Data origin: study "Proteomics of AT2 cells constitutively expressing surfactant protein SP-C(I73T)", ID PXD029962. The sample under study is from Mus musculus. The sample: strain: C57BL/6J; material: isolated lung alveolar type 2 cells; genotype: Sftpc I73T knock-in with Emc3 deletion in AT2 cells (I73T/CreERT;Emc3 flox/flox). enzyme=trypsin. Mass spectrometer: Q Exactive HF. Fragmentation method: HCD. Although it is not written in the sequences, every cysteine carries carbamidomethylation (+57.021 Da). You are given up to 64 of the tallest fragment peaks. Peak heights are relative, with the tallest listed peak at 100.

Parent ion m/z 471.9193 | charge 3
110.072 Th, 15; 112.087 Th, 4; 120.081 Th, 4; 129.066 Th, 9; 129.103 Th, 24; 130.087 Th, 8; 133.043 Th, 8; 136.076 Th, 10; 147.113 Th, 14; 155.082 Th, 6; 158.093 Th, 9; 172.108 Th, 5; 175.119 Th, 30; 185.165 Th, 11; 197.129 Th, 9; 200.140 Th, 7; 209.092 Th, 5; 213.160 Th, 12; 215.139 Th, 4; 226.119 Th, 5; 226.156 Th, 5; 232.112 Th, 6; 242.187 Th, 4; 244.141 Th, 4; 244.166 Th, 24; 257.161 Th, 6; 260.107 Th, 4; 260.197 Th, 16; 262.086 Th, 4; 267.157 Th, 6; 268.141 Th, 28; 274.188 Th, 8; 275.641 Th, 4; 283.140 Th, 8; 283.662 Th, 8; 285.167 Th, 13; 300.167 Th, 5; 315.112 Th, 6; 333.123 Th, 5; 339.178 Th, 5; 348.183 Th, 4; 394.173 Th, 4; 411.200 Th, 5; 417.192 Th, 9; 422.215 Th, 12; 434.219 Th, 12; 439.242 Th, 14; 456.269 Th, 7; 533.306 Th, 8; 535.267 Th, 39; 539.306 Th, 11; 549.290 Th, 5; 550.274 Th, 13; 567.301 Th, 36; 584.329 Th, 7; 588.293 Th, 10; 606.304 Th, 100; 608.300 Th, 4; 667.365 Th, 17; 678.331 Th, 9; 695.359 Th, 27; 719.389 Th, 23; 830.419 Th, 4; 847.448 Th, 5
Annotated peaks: 112.087 [R-NH3 immonium], 133.043 [C(cam) immonium], 155.082 [PG internal], 158.093 [y1-NH3], 175.119 [y1], 232.112 [CV-CO internal], 257.161 [y2-NH3], 260.107 [CV internal], 262.086 [TC internal], 267.157 [b2-H2O], 274.188 [y2], 275.641 [b5-NH3^2+], 283.140 [PGQ internal], 285.167 [b2], 315.112 [ATC-H2O internal], 333.123 [ATC internal], 339.178 [b6-H2O^2+], 348.183 [b6^2+], 411.200 [PGQQ internal], 417.192 [y3-NH3], 422.215 [b4-NH3], 434.219 [y3], 439.242 [b4], 535.267 [y4], 539.306 [a5], 549.290 [b5-H2O], 550.274 [b5-NH3], 567.301 [b5], 588.293 [y5-H2O], 606.304 [y5], 667.365 [a6], 678.331 [b6-NH3], 695.359 [b6], 719.389 [y6], 830.419 [y7-NH3], 847.448 [y7]
Proposed sequence: QRPGQQIATCVR (prob. 99%)
Elemental formula: C57H100N22O18S
Theoretical neutral mass: 1412.7307 Da
Intensity explained: 65%
Cleavages seen: 9 of 11
From protein: Cold shock domain-containing protein E1 (Csde1, Q91W50)
Protein's organism: Mus musculus
Neutral mass: 1412.736 Da
Order taken from the database: Q1-R2, P3-G4